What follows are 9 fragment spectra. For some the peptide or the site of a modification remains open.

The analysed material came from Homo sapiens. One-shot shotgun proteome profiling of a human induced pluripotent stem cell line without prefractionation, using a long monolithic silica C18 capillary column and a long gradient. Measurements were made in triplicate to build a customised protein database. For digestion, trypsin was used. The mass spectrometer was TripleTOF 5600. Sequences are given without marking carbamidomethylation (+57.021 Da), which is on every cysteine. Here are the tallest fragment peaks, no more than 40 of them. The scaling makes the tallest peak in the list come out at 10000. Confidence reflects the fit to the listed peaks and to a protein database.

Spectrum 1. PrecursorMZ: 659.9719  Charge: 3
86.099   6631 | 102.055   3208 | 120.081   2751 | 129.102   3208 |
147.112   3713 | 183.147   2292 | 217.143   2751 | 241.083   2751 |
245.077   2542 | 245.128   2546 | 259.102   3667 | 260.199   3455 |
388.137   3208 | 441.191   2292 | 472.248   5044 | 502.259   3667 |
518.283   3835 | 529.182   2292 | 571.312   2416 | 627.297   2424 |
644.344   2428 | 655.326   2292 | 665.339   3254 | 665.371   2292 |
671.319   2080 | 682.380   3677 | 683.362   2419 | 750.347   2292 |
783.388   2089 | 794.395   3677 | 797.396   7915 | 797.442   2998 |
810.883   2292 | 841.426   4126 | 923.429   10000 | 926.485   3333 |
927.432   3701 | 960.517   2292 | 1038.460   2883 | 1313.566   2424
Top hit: KIDDPIDEEEEFEELK - very high
Error: -8.3 ppm; Source protein: PH-interacting protein (PHIP, Q8WWQ0); Location: 1745-1760; Protein's organism: Homo sapiens; Order not fixed by the main ion series: K1-D4, P5-I6
Matched peaks:
86.099   6631 [immonium L/I] | 102.055   3208 [immonium E] | 120.081   2751 [immonium F] | 129.102   3208 [y1-H2O] |
147.112   3713 [y1] | 183.147   2292 [unassigned] | 217.143   2751 [unassigned] | 241.083   2751 [unassigned] |
245.077   2542 [internal-DE] | 245.128   2546 [unassigned] | 259.102   3667 [unassigned] | 260.199   3455 [y2] |
388.137   3208 [internal-EEE] | 441.191   2292 [unassigned] | 472.248   5044 [b4] | 502.259   3667 [unassigned] |
518.283   3835 [y4] | 529.182   2292 [unassigned] | 571.312   2416 [unassigned] | 627.297   2424 [unassigned] |
644.344   2428 [unassigned] | 655.326   2292 [unassigned] | 665.339   3254 [y5] | 665.371   2292 [unassigned] |
671.319   2080 [unassigned] | 682.380   3677 [b6] | 683.362   2419 [unassigned] | 750.347   2292 [unassigned] |
783.388   2089 [unassigned] | 794.395   3677 [y6] | 797.396   7915 [b7] | 797.442   2998 [unassigned] |
810.883   2292 [unassigned] | 841.426   4126 [unassigned] | 923.429   10000 [y7] | 926.485   3333 [unassigned] |
927.432   3701 [unassigned] | 960.517   2292 [unassigned] | 1038.460   2883 [b9-NH3] | 1313.566   2424 [b11]

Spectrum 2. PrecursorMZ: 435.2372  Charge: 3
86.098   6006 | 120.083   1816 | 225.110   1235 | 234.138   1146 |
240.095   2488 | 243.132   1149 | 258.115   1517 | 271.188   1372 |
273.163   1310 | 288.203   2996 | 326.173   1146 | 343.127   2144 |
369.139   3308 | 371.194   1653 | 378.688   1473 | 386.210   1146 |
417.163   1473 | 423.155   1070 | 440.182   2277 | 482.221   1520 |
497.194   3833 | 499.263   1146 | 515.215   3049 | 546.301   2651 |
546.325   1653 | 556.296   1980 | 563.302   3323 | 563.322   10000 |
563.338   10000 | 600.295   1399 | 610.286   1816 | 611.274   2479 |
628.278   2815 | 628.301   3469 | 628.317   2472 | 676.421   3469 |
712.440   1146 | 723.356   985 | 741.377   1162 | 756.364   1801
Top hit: EQEAGLLQFLR - high
Error: -2.6 ppm; Source protein: Hsp70-binding protein 1 (HSPBP1, Q9NZL4); Location: 218-228; Protein's organism: Homo sapiens; Order not fixed by the main ion series: E1-Q2, E3-G5, Q8-F9, L10-R11
Matched peaks:
86.098   6006 [immonium L/I] | 120.083   1816 [immonium F] | 225.110   1235 [unassigned] | 234.138   1146 [unassigned] |
240.095   2488 [b2-H2O] | 243.132   1149 [unassigned] | 258.115   1517 [b2] | 271.188   1372 [unassigned] |
273.163   1310 [unassigned] | 288.203   2996 [y2] | 326.173   1146 [unassigned] | 343.127   2144 [unassigned] |
369.139   3308 [b3-H2O] | 371.194   1653 [internal-EAGL] | 378.688   1473 [unassigned] | 386.210   1146 [unassigned] |
417.163   1473 [unassigned] | 423.155   1070 [unassigned] | 440.182   2277 [b4-H2O] | 482.221   1520 [unassigned] |
497.194   3833 [b5-H2O] | 499.263   1146 [unassigned] | 515.215   3049 [b5] | 546.301   2651 [y4-NH3] |
546.325   1653 [unassigned] | 556.296   1980 [unassigned] | 563.302   3323 [unassigned] | 563.322   10000 [y4] |
563.338   10000 [unassigned] | 600.295   1399 [unassigned] | 610.286   1816 [b6-H2O] | 611.274   2479 [b6-NH3] |
628.278   2815 [unassigned] | 628.301   3469 [b6] | 628.317   2472 [unassigned] | 676.421   3469 [y5] |
712.440   1146 [unassigned] | 723.356   985 [b7-H2O] | 741.377   1162 [b7] | 756.364   1801 [unassigned]

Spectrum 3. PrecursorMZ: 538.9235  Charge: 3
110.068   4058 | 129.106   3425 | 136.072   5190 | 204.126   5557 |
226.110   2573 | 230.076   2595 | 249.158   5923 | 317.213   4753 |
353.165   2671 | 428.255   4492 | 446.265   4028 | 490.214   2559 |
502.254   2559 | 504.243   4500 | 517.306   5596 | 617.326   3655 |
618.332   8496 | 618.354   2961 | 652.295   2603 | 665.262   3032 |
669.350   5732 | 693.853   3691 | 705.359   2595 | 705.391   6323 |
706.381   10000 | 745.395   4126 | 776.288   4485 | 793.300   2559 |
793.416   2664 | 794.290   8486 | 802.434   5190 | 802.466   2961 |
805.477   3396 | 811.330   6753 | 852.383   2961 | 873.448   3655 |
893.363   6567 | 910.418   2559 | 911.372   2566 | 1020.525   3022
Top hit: DNDIHSEVSTAELGK - very high
Error: -2.9 ppm; Source protein: FYVE, RhoGEF and PH domain-containing protein 4 (FGD4, Q96M96); Location: 537-551; Protein's organism: Homo sapiens; Order not fixed by the main ion series: D1-N2, D3-H5, S6-E7, L13-K15
Matched peaks:
110.068   4058 [unassigned] | 129.106   3425 [unassigned] | 136.072   5190 [unassigned] | 204.126   5557 [unassigned] |
226.110   2573 [unassigned] | 230.076   2595 [b2] | 249.158   5923 [unassigned] | 317.213   4753 [y3] |
353.165   2671 [unassigned] | 428.255   4492 [y4-H2O] | 446.265   4028 [y4] | 490.214   2559 [b9-H2O++] |
502.254   2559 [y10-NH3++] | 504.243   4500 [unassigned] | 517.306   5596 [y5] | 617.326   3655 [unassigned] |
618.332   8496 [unassigned] | 618.354   2961 [y6] | 652.295   2603 [unassigned] | 665.262   3032 [b6-NH3] |
669.350   5732 [unassigned] | 693.853   3691 [unassigned] | 705.359   2595 [unassigned] | 705.391   6323 [y7] |
706.381   10000 [unassigned] | 745.395   4126 [unassigned] | 776.288   4485 [unassigned] | 793.300   2559 [b7-H2O] |
793.416   2664 [unassigned] | 794.290   8486 [b7-NH3] | 802.434   5190 [unassigned] | 802.466   2961 [unassigned] |
805.477   3396 [unassigned] | 811.330   6753 [b7] | 852.383   2961 [unassigned] | 873.448   3655 [unassigned] |
893.363   6567 [b8-NH3] | 910.418   2559 [unassigned] | 911.372   2566 [unassigned] | 1020.525   3022 [y10]

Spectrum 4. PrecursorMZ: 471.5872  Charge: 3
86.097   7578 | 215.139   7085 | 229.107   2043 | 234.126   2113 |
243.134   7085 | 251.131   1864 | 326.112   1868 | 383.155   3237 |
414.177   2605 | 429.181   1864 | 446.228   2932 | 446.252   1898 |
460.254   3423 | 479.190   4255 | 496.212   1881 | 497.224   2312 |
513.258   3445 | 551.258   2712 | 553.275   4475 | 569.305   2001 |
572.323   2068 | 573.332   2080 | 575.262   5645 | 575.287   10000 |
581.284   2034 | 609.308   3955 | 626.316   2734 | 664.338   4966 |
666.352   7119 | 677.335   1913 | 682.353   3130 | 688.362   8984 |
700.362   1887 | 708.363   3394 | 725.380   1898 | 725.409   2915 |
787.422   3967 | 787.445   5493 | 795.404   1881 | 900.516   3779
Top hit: GAGNNVLVIDGQQK - high
Error: -1.5 ppm; Source protein: Zinc finger MYM-type protein 2 (ZMYM2, Q9UBW7); Location: 478-491; Protein's organism: Homo sapiens; Order not fixed by the main ion series: G1-N5, G11-K14
Matched peaks:
86.097   7578 [immonium L/I] | 215.139   7085 [unassigned] | 229.107   2043 [unassigned] | 234.126   2113 [unassigned] |
243.134   7085 [unassigned] | 251.131   1864 [unassigned] | 326.112   1868 [unassigned] | 383.155   3237 [unassigned] |
414.177   2605 [b5] | 429.181   1864 [unassigned] | 446.228   2932 [unassigned] | 446.252   1898 [unassigned] |
460.254   3423 [y4] | 479.190   4255 [unassigned] | 496.212   1881 [b6-NH3] | 497.224   2312 [unassigned] |
513.258   3445 [unassigned] | 551.258   2712 [unassigned] | 553.275   4475 [unassigned] | 569.305   2001 [unassigned] |
572.323   2068 [unassigned] | 573.332   2080 [unassigned] | 575.262   5645 [unassigned] | 575.287   10000 [y5] |
581.284   2034 [unassigned] | 609.308   3955 [b7-NH3] | 626.316   2734 [b7] | 664.338   4966 [unassigned] |
666.352   7119 [unassigned] | 677.335   1913 [unassigned] | 682.353   3130 [unassigned] | 688.362   8984 [y6] |
700.362   1887 [unassigned] | 708.363   3394 [b8-NH3] | 725.380   1898 [b8] | 725.409   2915 [unassigned] |
787.422   3967 [y7] | 787.445   5493 [unassigned] | 795.404   1881 [unassigned] | 900.516   3779 [y8]

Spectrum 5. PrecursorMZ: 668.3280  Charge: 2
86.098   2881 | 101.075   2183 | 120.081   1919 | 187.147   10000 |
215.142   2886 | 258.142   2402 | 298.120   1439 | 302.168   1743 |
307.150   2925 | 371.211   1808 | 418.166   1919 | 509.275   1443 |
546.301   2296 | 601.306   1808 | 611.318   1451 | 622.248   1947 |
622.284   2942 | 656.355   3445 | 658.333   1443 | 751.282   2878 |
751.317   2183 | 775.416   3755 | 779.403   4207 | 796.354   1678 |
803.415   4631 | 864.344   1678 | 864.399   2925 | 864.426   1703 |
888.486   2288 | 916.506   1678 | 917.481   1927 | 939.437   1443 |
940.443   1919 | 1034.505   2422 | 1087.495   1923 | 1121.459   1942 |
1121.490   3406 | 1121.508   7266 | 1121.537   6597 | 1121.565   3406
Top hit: TLSGLLEWECK - high
Error: -9.4 ppm; Source protein: Heterogeneous nuclear ribonucleoprotein L-like (HNRNPLL, Q8WVV9); Location: 496-506; Protein's organism: Homo sapiens; Order not fixed by the main ion series: T1-L2, G4-L5, E7-E9, C10-K11
Matched peaks:
86.098   2881 [immonium L/I] | 101.075   2183 [unassigned] | 120.081   1919 [unassigned] | 187.147   10000 [a2] |
215.142   2886 [b2] | 258.142   2402 [unassigned] | 298.120   1439 [unassigned] | 302.168   1743 [b3] |
307.150   2925 [y2] | 371.211   1808 [unassigned] | 418.166   1919 [unassigned] | 509.275   1443 [unassigned] |
546.301   2296 [unassigned] | 601.306   1808 [unassigned] | 611.318   1451 [unassigned] | 622.248   1947 [unassigned] |
622.284   2942 [unassigned] | 656.355   3445 [unassigned] | 658.333   1443 [unassigned] | 751.282   2878 [unassigned] |
751.317   2183 [y5] | 775.416   3755 [unassigned] | 779.403   4207 [unassigned] | 796.354   1678 [unassigned] |
803.415   4631 [unassigned] | 864.344   1678 [unassigned] | 864.399   2925 [y6] | 864.426   1703 [unassigned] |
888.486   2288 [unassigned] | 916.506   1678 [unassigned] | 917.481   1927 [unassigned] | 939.437   1443 [unassigned] |
940.443   1919 [unassigned] | 1034.505   2422 [y8] | 1087.495   1923 [unassigned] | 1121.459   1942 [unassigned] |
1121.490   3406 [unassigned] | 1121.508   7266 [unassigned] | 1121.537   6597 [y9] | 1121.565   3406 [unassigned]

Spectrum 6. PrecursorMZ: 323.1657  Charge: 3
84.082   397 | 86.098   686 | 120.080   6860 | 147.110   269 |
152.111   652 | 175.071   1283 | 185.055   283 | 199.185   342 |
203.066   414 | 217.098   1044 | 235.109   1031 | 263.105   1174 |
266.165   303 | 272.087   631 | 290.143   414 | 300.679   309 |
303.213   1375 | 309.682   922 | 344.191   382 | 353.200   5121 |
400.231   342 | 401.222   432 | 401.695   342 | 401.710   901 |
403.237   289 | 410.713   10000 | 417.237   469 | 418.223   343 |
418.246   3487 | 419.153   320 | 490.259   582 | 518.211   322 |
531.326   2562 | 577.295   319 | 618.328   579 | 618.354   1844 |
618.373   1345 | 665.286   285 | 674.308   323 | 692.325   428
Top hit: FDSSLDRK - very high
Error: -1.8 ppm; Source protein: Peptidyl-prolyl cis-trans isomerase FKBP4 (FKBP4, Q02790); Location: 67-74; Protein's organism: Homo sapiens; Order not fixed by the main ion series: none
Matched peaks:
84.082   397 [immonium K-NH3] | 86.098   686 [immonium L/I] | 120.080   6860 [immonium F] | 147.110   269 [y1] |
152.111   652 [y2++] | 175.071   1283 [internal-SS] | 185.055   283 [internal-DS-H2O] | 199.185   342 [unassigned] |
203.066   414 [internal-DS] | 217.098   1044 [unassigned] | 235.109   1031 [a2] | 263.105   1174 [b2] |
266.165   303 [y4++] | 272.087   631 [unassigned] | 290.143   414 [unassigned] | 300.679   309 [y5-H2O++] |
303.213   1375 [y2] | 309.682   922 [y5++] | 344.191   382 [y6-H2O++] | 353.200   5121 [y6++] |
400.231   342 [y3-H2O] | 401.222   432 [y3-NH3] | 401.695   342 [unassigned] | 401.710   901 [y7-H2O++] |
403.237   289 [unassigned] | 410.713   10000 [y7++] | 417.237   469 [unassigned] | 418.223   343 [unassigned] |
418.246   3487 [y3] | 419.153   320 [b4-H2O] | 490.259   582 [unassigned] | 518.211   322 [unassigned] |
531.326   2562 [y4] | 577.295   319 [unassigned] | 618.328   579 [unassigned] | 618.354   1844 [y5] |
618.373   1345 [unassigned] | 665.286   285 [b6] | 674.308   323 [unassigned] | 692.325   428 [unassigned]

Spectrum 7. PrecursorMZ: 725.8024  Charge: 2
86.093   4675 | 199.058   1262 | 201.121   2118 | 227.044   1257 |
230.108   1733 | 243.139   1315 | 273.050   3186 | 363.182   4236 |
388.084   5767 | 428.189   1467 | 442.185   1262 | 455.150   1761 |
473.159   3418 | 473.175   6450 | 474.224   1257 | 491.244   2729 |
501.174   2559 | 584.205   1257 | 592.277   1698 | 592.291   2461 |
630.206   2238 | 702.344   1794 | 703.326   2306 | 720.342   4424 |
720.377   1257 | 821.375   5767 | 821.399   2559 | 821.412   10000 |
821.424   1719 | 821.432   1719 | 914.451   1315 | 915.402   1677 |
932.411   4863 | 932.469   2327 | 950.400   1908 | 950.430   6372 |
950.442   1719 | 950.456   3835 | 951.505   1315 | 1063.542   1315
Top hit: KFMEDGLEGM[Oxidation]MF - low; alternatively KFMEDGLEGMM[Oxidation]F - very low
The doubt is over which residue is modified.
Matched peaks for the leading candidate:
86.093   4675 [immonium L/I] | 199.058   1262 [unassigned] | 201.121   2118 [unassigned] | 227.044   1257 [unassigned] |
230.108   1733 [unassigned] | 243.139   1315 [unassigned] | 273.050   3186 [unassigned] | 363.182   4236 [unassigned] |
388.084   5767 [unassigned] | 428.189   1467 [unassigned] | 442.185   1262 [unassigned] | 455.150   1761 [unassigned] |
473.159   3418 [unassigned] | 473.175   6450 [unassigned] | 474.224   1257 [unassigned] | 491.244   2729 [unassigned] |
501.174   2559 [y4] | 584.205   1257 [unassigned] | 592.277   1698 [unassigned] | 592.291   2461 [unassigned] |
630.206   2238 [unassigned] | 702.344   1794 [unassigned] | 703.326   2306 [unassigned] | 720.342   4424 [unassigned] |
720.377   1257 [unassigned] | 821.375   5767 [b7] | 821.399   2559 [unassigned] | 821.412   10000 [unassigned] |
821.424   1719 [unassigned] | 821.432   1719 [unassigned] | 914.451   1315 [unassigned] | 915.402   1677 [unassigned] |
932.411   4863 [b8-H2O] | 932.469   2327 [unassigned] | 950.400   1908 [unassigned] | 950.430   6372 [b8] |
950.442   1719 [unassigned] | 950.456   3835 [unassigned] | 951.505   1315 [unassigned] | 1063.542   1315 [unassigned]

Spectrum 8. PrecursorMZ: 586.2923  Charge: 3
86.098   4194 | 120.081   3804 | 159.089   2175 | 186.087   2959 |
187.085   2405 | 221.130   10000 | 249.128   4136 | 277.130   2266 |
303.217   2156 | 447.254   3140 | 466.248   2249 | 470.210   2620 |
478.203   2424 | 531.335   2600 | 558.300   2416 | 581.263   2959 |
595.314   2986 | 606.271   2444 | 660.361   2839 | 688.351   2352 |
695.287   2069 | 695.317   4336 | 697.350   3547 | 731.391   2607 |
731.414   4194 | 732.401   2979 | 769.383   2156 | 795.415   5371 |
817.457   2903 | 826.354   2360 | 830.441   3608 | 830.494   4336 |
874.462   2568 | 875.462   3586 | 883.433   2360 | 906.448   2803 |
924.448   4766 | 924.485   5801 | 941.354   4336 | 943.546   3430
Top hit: HFNALGGWGELQNSVK - high
Error: -8.1 ppm; Source protein: Leukotriene A-4 hydrolase (LTA4H, P09960); Location: 340-355; Protein's organism: Homo sapiens; Order not fixed by the main ion series: H1-A4, L5-G7, E10-Q12, N13-K16
Matched peaks:
86.098   4194 [immonium L/I] | 120.081   3804 [immonium F] | 159.089   2175 [immonium W] | 186.087   2959 [unassigned] |
187.085   2405 [unassigned] | 221.130   10000 [unassigned] | 249.128   4136 [unassigned] | 277.130   2266 [unassigned] |
303.217   2156 [unassigned] | 447.254   3140 [y4] | 466.248   2249 [unassigned] | 470.210   2620 [b4] |
478.203   2424 [unassigned] | 531.335   2600 [unassigned] | 558.300   2416 [y5-NH3] | 581.263   2959 [unassigned] |
595.314   2986 [unassigned] | 606.271   2444 [unassigned] | 660.361   2839 [unassigned] | 688.351   2352 [unassigned] |
695.287   2069 [unassigned] | 695.317   4336 [unassigned] | 697.350   3547 [b7] | 731.391   2607 [unassigned] |
731.414   4194 [unassigned] | 732.401   2979 [unassigned] | 769.383   2156 [unassigned] | 795.415   5371 [unassigned] |
817.457   2903 [y7] | 826.354   2360 [unassigned] | 830.441   3608 [unassigned] | 830.494   4336 [unassigned] |
874.462   2568 [y8] | 875.462   3586 [unassigned] | 883.433   2360 [b8] | 906.448   2803 [unassigned] |
924.448   4766 [unassigned] | 924.485   5801 [unassigned] | 941.354   4336 [unassigned] | 943.546   3430 [unassigned]

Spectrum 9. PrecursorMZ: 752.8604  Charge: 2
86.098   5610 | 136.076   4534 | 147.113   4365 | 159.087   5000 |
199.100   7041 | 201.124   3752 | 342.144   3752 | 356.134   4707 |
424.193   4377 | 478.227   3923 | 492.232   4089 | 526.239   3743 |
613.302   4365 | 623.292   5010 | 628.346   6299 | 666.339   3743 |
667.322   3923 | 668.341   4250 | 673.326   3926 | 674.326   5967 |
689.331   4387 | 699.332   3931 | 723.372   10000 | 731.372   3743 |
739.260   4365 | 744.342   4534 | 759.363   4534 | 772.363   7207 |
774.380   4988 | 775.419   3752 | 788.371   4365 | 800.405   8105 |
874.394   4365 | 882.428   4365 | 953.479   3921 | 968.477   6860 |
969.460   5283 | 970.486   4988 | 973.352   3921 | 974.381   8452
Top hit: ISLMTYSCMALSK - low
Matched peaks:
86.098   5610 [immonium L/I] | 136.076   4534 [immonium Y] | 147.113   4365 [y1] | 159.087   5000 [unassigned] |
199.100   7041 [unassigned] | 201.124   3752 [b2] | 342.144   3752 [unassigned] | 356.134   4707 [unassigned] |
424.193   4377 [unassigned] | 478.227   3923 [unassigned] | 492.232   4089 [unassigned] | 526.239   3743 [unassigned] |
613.302   4365 [unassigned] | 623.292   5010 [unassigned] | 628.346   6299 [unassigned] | 666.339   3743 [unassigned] |
667.322   3923 [unassigned] | 668.341   4250 [unassigned] | 673.326   3926 [unassigned] | 674.326   5967 [unassigned] |
689.331   4387 [unassigned] | 699.332   3931 [unassigned] | 723.372   10000 [unassigned] | 731.372   3743 [unassigned] |
739.260   4365 [unassigned] | 744.342   4534 [parent-NH3++] | 759.363   4534 [unassigned] | 772.363   7207 [unassigned] |
774.380   4988 [unassigned] | 775.419   3752 [unassigned] | 788.371   4365 [unassigned] | 800.405   8105 [unassigned] |
874.394   4365 [unassigned] | 882.428   4365 [unassigned] | 953.479   3921 [unassigned] | 968.477   6860 [unassigned] |
969.460   5283 [unassigned] | 970.486   4988 [unassigned] | 973.352   3921 [unassigned] | 974.381   8452 [unassigned]